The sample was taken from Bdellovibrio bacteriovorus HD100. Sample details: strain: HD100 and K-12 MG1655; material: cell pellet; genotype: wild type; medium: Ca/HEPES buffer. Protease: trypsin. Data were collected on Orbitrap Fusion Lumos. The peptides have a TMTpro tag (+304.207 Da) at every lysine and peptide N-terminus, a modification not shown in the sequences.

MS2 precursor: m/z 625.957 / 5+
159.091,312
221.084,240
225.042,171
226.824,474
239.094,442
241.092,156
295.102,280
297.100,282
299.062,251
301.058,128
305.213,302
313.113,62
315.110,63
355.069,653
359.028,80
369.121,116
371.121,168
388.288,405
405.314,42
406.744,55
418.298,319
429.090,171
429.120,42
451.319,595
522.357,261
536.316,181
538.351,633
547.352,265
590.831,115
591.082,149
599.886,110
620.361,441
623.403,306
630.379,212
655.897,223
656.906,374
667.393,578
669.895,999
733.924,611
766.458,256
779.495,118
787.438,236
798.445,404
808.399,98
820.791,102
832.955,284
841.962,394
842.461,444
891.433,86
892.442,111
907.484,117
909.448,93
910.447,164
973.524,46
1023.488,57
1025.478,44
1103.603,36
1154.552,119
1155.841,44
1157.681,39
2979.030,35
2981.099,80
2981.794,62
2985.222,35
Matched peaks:
* 451.319 = y(1) +K
* 538.351 = y(2) +S
* 667.393 = y(3) +E
* 766.458 = y(4) +V
* 599.886 = y(5)^2 +K
* 656.906 = y(6)^2 +N
* 418.298 = b(1) +L
* 630.379 = b(3) +PD
* 536.316 = b(6)^2 +WVR
* 620.361 = b(8)^2 +PA
* 669.895 = b(9)^2 +V
* 733.924 = b(10)^2 +Q
* 798.445 = b(11)^2 +E
* 841.962 = b(12)^2 +S
* 907.484 = b(13)^2 +M
* 787.438 = b(15)^3 +NK
* 832.955 = b(12)-H2O^2
* 547.352 = internal-NK
* 159.091 = immonium W
* 305.213 = intact tag
* 842.461 = b(12)^2 M+1
Proposed peptide: LPDWVRPAVQESMNKVESK
Match probability: 99%
Mods: only the fixed ones
Chemical formula: C121[13C]21H232N30[15N]6O39S
Monoisotopic mass: 3124.7525 Da
Bond coverage: 14 of 18
Protein: Pyruvate, phosphate dikinase (ppdK, Q6MNT6)
Taxon: Bdellovibrio bacteriovorus
Observed mass: 3124.749 Da